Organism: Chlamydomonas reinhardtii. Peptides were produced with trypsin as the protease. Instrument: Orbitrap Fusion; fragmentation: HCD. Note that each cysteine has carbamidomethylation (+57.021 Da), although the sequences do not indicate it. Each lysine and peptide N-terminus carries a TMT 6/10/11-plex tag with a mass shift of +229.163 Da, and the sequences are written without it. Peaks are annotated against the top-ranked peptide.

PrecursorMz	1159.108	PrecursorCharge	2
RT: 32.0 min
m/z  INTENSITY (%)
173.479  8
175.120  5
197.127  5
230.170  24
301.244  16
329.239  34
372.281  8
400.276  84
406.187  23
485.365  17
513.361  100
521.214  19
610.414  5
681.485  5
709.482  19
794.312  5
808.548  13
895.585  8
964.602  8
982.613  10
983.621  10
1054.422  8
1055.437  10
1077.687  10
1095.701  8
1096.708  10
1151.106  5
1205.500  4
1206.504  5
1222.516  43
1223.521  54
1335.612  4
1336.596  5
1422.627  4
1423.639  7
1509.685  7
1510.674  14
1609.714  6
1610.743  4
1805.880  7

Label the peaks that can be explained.
175.120 (y(1)+ +R), 406.187 (y(3)+ +CA), 521.214 (y(4)+ +D), 794.312 (y(7)+ +SAD), 1054.422 (y(9)+ +PY), 1222.516 (y(11)+ +PA), 1335.612 (y(12)+ +I), 1422.627 (y(13)+ +S), 329.239 (b(1)+ +V), 400.276 (b(2)+ +A), 513.361 (b(3)+ +L), 610.414 (b(4)+ +P), 709.482 (b(5)+ +V), 808.548 (b(6)+ +V), 895.585 (b(7)+ +S), 982.613 (b(8)+ +S), 1095.701 (b(9)+ +I), 1205.500 (y(11)-NH3+), 964.602 (b(8)-H2O+), 1077.687 (b(9)-H2O+), 301.244 (a(1)+), 372.281 (a(2)+), 485.365 (a(3)+), 681.485 (a(5)+), 197.127 (int PV), 230.170 (tag ion), 983.621 (b(8)+ 13C), 1096.708 (b(9)+ 13C), 1206.504 (y(11)-NH3+ 13C), 1223.521 (y(11)+ 13C)

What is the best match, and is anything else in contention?
VALPVVSSIPAPYSADDCAR
Confidence: 0.99
Other possibilities: none close

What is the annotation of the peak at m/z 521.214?
Ion: y(4)+. m/z: 521.214. Corresponds to the last 4 residues (DCAR), charge 1+.